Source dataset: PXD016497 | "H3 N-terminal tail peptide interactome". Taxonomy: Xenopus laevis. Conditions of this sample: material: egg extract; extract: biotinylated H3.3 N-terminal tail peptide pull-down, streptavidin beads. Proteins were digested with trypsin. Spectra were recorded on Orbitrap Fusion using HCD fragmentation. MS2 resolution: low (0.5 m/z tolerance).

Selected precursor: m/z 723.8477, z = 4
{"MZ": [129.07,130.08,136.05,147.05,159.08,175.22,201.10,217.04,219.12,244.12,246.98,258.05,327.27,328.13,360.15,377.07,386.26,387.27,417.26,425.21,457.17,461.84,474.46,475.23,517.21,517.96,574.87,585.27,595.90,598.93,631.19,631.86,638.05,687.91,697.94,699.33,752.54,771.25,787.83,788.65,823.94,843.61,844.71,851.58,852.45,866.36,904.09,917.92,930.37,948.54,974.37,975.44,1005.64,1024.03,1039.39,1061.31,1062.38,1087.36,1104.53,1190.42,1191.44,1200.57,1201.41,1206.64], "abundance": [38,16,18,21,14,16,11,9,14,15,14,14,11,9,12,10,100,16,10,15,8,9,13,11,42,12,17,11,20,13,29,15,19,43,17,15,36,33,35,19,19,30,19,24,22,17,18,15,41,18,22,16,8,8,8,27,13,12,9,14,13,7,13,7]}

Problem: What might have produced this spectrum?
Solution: KVVEETEDMEQAELIDFDPSQQRR
Match probability: 0.99

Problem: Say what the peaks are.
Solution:
y1	175.22
b3	327.27
y6²⁺	386.26
y8²⁺	517.21
y9²⁺	574.87
b5	585.27
b10²⁺	595.90
y10²⁺	631.19
y11²⁺	687.91
y12²⁺	752.54
y6	771.25
y13²⁺	787.83
b8 or b16²⁺	930.37
y17²⁺	1039.39
b9 or b18²⁺	1061.31
b10	1190.42
b10+i	1191.44